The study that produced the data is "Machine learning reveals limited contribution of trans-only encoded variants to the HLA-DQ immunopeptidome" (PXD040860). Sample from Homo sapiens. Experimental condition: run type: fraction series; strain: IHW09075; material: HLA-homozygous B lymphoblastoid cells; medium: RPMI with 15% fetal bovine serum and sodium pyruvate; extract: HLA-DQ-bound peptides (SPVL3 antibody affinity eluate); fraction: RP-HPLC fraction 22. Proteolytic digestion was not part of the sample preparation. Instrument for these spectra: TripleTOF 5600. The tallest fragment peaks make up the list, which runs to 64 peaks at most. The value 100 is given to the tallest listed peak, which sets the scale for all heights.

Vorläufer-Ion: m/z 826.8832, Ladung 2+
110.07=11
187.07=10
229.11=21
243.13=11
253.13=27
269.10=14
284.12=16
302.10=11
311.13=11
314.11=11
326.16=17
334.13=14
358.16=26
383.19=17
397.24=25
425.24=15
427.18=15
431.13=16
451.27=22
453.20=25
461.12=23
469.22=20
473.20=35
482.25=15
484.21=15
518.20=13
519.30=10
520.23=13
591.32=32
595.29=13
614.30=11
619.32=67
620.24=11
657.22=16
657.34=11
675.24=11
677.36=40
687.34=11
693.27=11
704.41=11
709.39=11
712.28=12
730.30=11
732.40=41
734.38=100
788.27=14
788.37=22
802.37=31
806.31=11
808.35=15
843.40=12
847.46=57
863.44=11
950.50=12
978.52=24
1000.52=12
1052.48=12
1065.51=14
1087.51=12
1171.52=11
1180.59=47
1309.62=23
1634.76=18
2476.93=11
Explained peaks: y2 +HP = 253.13, y4 +VV = 451.27, y6 +PE = 677.36, y7 +G = 734.38, y8 +I = 847.46, y9 +M = 978.52, y10 +S = 1065.51, y11 +D = 1180.59, y12 +E = 1309.62, b4 = 473.20, b6 +DS = 675.24, b7 +M = 806.31, b6-18 = 657.22, b7-18 = 788.27, internal DLE = 358.16, internal GPEV = 383.19, internal PEVV = 425.24, immonium H = 110.07
Candidate peptides:
- DDLEDSMIGPEVVHP [very strong, 99%]
Modified residues: none | Theoretical neutral mass: 1651.7400 Da | Cleavages seen: 9 of 14 | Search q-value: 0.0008 | Organism: Homo sapiens